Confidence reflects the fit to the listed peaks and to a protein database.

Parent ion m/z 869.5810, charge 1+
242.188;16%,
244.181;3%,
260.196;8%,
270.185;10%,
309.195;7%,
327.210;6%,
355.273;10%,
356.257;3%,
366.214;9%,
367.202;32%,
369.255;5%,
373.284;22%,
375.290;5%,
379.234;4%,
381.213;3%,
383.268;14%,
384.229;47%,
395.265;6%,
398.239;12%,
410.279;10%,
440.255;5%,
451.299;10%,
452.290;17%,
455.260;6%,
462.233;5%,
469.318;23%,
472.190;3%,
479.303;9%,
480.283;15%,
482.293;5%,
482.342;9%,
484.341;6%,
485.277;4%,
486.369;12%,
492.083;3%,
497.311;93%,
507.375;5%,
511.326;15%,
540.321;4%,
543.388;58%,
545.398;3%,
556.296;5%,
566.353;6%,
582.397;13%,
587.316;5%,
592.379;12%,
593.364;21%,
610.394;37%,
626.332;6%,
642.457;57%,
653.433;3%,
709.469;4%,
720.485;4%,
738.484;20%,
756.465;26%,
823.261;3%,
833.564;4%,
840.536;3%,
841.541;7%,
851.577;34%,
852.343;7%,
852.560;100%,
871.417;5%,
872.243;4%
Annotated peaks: y2 +KI = 260.196, y3 +L = 373.284, y4 +I = 486.369, y5 +G = 543.388, y6 +V = 642.457, b3 +QVV = 327.210, b4 +G = 384.229, b5 +I = 497.311, b6 +L = 610.394, b7 +K = 738.484, y2-H2O = 242.188, y3-H2O = 355.273, b4-H2O = 366.214, b4-NH3 = 367.202, b5-H2O = 479.303, b5-NH3 = 480.283, b6-H2O = 592.379, b6-NH3 = 593.364, b7-H2O = 720.485, a5 = 469.318, a6 = 582.397, precursor-H2O = 851.577, precursor-NH3 = 852.560, internal-VGI = 270.185, internal-VVGI = 369.255, internal-VGIL = 383.268
Candidate: QVVGILKI (prob. 0.99)
Molecular formula: C41H76N10O10
Monoisotopic mass: 868.5746 Da
Mass error: -1.0 ppm
Intensity explained: 74%
Taxon: Homo sapiens

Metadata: The sample was prepared from Homo sapiens. Experimental condition: material: pancreatic islets; clinical group: non-diabetic donor; treatment: none (untreated); extract: HLA class I-bound peptides (W6/32 immunoprecipitation). Protease treatment was omitted before the peptides were measured. For these measurements the instrument was timsTOF SCP.